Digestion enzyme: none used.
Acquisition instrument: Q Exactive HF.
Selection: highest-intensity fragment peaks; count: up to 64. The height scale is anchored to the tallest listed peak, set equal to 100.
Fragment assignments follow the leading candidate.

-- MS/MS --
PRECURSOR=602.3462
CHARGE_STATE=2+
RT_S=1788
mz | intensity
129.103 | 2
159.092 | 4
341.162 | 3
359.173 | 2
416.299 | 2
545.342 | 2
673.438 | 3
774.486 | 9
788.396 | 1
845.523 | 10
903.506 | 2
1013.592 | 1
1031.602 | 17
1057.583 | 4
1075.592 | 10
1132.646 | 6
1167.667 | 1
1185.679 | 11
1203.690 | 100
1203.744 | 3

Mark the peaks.
416.30 (y3 +LRK), 545.34 (y4 +E), 673.44 (y5 +K), 774.49 (y6 +T), 845.52 (y7 +A), 1031.60 (y8 +W), 1132.65 (y9 +T), 359.17 (b3 +ATW), 788.40 (b7), 1057.58 (b9 +LR), 129.10 (y1-H2O), 1013.59 (y8-H2O), 341.16 (b3-H2O), 1203.69 (parent), 159.09 (Imm-W)

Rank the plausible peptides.
ATWATKELRK (confident, 99%)

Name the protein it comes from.
Importin subunit beta-1 (KPNB1, Q14974), residues 862 to 871.

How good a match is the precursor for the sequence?
m/z (calc) = 602.3459; error = +0.6 ppm.